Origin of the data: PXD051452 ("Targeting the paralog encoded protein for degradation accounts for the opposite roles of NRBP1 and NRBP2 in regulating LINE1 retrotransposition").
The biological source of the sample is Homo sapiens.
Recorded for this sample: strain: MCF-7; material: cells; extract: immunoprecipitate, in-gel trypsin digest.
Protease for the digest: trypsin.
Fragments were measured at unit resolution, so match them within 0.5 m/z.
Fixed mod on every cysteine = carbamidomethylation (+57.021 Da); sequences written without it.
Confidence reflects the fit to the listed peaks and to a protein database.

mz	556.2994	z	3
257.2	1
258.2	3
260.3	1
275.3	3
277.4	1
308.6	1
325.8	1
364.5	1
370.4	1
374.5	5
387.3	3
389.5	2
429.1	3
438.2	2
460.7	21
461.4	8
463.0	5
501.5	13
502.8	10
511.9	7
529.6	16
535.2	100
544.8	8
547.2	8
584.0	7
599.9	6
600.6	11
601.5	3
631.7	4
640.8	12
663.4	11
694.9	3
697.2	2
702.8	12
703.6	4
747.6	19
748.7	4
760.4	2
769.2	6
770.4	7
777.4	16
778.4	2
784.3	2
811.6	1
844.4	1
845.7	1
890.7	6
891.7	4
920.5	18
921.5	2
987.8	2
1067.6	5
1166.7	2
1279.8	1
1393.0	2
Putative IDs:
1. RTEM[+15.9949]ENE[+14.0157]FVLIKK	0.90
PTMs: oxidation on M4 and methylation on E7 | Calculated monoisotopic mass: 1665.8760 Da | Share of listed intensity explained: 43% | Bond coverage: 9 of 12 | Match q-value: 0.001 | Precursor neutral mass: 1665.876 Da | Order taken from the database: R1-T2, M4-E5
Annotated peaks: 275.3 = y2 | 501.5 = y4 | 600.6 = y5 | 747.6 = y6 | 374.5 = y6²⁺ | 890.7 = y7 | 502.8 = y8²⁺ | 258.2 = b2 | 387.3 = b3 | 663.4 = b5 | 777.4 = b6 | 389.5 = b6²⁺ | 920.5 = b7 | 460.7 = b7²⁺ | 1067.6 = b8 | 1166.7 = b9 | 584.0 = b9²⁺ | 1279.8 = b10 | 760.4 = b6-NH3 | 601.5 = y5 M+1 | 748.7 = y6 M+1 | 778.4 = b6 M+1 | 891.7 = y7 M+1 | 921.5 = b7 M+1